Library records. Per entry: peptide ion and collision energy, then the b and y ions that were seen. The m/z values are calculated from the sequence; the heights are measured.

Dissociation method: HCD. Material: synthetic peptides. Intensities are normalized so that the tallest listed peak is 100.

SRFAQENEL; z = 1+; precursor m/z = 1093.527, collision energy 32
[244.1404, 34] (b2), [391.2088, 19] (b3), [462.2459, 37] (b4)
[590.3045, 28] (b5), [632.2886, 14] (y5), [719.3471, 100] (b6)
[833.3900, 41] (b7), [962.4326, 92] (b8), [1006.4952, 8] (y8)

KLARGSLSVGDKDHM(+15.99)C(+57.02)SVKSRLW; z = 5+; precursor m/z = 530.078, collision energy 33
[205.0972, 100] (y1), [235.1659, 1] (b4++), [242.1863, 2] (b2)
[307.1927, 1] (b6++), [313.2234, 1] (b3), [318.1812, 2] (y2)
[345.2083, 12] (y5++), [363.7347, 3] (b7++), [394.7425, 4] (y6++)
[407.2507, 8] (b8++), [440.5497, 11] (y10+++), [456.7849, 4] (b9++)
[478.8921, 5] (y11+++), [488.9354, 2] (b14+++), [518.2739, 9] (y8++)
[521.5904, 19] (y12+++), [537.9472, 3] (b15+++), [542.8091, 9] (b11++)
[559.9327, 4] (y13+++), [561.3143, 44] (y4), [578.9399, 13] (y14+++)
[591.7916, 11] (y9++), [611.9626, 5] (y15+++), [620.3015, 6] (b17+++)
[640.9733, 7] (y16+++), [660.3210, 18] (y10++), [664.3701, 3] (b13++)
[689.4093, 38] (y5), [717.8345, 10] (y11++), [781.8820, 4] (y12++)
[788.4777, 5] (y6), [839.3954, 2] (y13++), [867.9061, 8] (y14++)
[875.5098, 4] (y7), [917.4404, 3] (y15++), [1035.5404, 3] (y8)

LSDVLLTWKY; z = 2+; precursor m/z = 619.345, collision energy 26
[182.0812, 28] (y1), [201.1234, 59] (b2), [310.1761, 49] (y2)
[316.1503, 70] (b3), [412.2393, 1] (y6++), [415.2187, 74] (b4)
[461.7735, 1] (y7++), [496.2554, 35] (y3), [519.2869, 1] (y8++)
[528.3028, 60] (b5), [528.8080, 4] (b9++), [562.8030, 1] (y9++)
[597.3031, 81] (y4), [641.3868, 32] (b6), [710.3872, 92] (y5)
[742.4345, 10] (b7), [823.4713, 100] (y6), [922.5397, 24] (y7)
[928.5139, 10] (b8), [1037.5667, 81] (y8), [1056.6088, 4] (b9)
[1124.5986, 61] (y9)

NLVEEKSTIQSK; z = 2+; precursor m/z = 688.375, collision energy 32
[147.1128, 17] (y1), [228.1343, 100] (b2), [234.1448, 38] (y2)
[327.2027, 51] (b3), [362.2034, 18] (y3), [396.2347, 1] (y7++)
[456.2453, 9] (b4), [460.7560, 4] (y8++), [475.2875, 10] (y4)
[525.2773, 9] (y9++), [574.8115, 52] (y10++), [576.3351, 11] (y5)
[585.2878, 5] (b5), [631.3535, 14] (y11++), [663.3672, 34] (y6)
[713.3828, 2] (b6), [791.4622, 22] (y7), [800.4149, 3] (b7)
[901.4625, 3] (b8), [920.5048, 28] (y8), [1014.5466, 4] (b9)
[1049.5474, 62] (y9), [1142.6052, 3] (b10), [1148.6157, 43] (y10)
[1229.6372, 1] (b11)

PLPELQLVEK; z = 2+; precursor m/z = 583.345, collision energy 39
[147.1128, 100] (y1), [211.1441, 73] (b2), [276.1554, 23] (y2)
[375.2238, 13] (y3), [478.2766, 33] (y8++), [488.3079, 10] (y4)
[616.3665, 15] (y5), [729.4505, 31] (y6), [858.4931, 21] (y7)
[955.5459, 43] (y8)

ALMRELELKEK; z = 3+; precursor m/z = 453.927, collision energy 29
[147.1128, 6] (y1), [185.1284, 8] (b2), [259.1708, 4] (y4++)
[276.1554, 6] (y2), [301.1600, 1] (b5++), [323.6921, 1] (y5++)
[357.7020, 1] (b6++), [380.2342, 3] (y6++), [404.2504, 6] (y3)
[422.2233, 1] (b7++), [444.7555, 1] (y7++), [472.2701, 1] (b4)
[517.3344, 11] (y4), [522.8060, 5] (y8++), [588.3263, 100] (y9++)
[601.3126, 6] (b5), [607.3341, 2] (b10++), [644.8683, 31] (y10++)
[646.3770, 8] (y5), [759.4611, 1] (y6), [843.4393, 7] (b7)
[888.5037, 1] (y7), [956.5234, 2] (b8)

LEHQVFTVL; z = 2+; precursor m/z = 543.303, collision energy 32
[132.1019, 74] (y1), [231.1703, 45] (y2), [243.1339, 5] (b2)
[304.1635, 2] (b5++), [332.2180, 1] (y3), [377.6978, 2] (b6++)
[380.1928, 30] (b3), [428.2216, 16] (b7++), [477.7558, 2] (b8++)
[508.2514, 78] (b4), [607.3198, 100] (b5), [754.3882, 45] (b6)
[843.4723, 1] (y7), [855.4359, 57] (b7), [954.5043, 10] (b8)

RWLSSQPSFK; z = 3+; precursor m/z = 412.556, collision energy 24
[147.1128, 11] (y1), [239.6366, 17] (y4++), [272.1555, 6] (b4++)
[294.1812, 11] (y2), [343.1877, 4] (b2), [381.2133, 9] (y3)
[456.2718, 29] (b3), [478.2660, 100] (y4), [543.3038, 26] (b4)
[606.3246, 3] (y5), [630.3358, 21] (b5), [693.3566, 8] (y6)
[758.3944, 5] (b6), [780.3887, 2] (y7)

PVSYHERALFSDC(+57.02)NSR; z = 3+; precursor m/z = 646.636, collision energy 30
[175.1190, 3] (y1), [197.1284, 12] (b2), [284.1605, 5] (b3)
[435.2169, 1] (b7++), [447.2238, 1] (b4), [470.7354, 3] (b8++)
[527.2775, 3] (b9++), [536.2245, 12] (y4), [613.2908, 6] (y10++)
[644.3276, 1] (b11++), [651.2515, 1] (y5), [677.8121, 9] (y11++)
[713.3253, 1] (b6), [738.2835, 6] (y6), [746.3415, 16] (y12++)
[827.8732, 15] (y13++), [871.3892, 100] (y14++), [885.3519, 7] (y7)
[920.9234, 25] (y15++), [998.4360, 1] (y8), [1069.4731, 3] (y9)

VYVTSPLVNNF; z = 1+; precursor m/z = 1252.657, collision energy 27
[263.1390, 18] (b2), [394.1721, 10] (y3), [550.2871, 6] (b5)
[703.3774, 100] (y6), [760.4240, 17] (b7), [790.4094, 18] (y7)
[859.4924, 19] (b8), [973.5353, 9] (b9)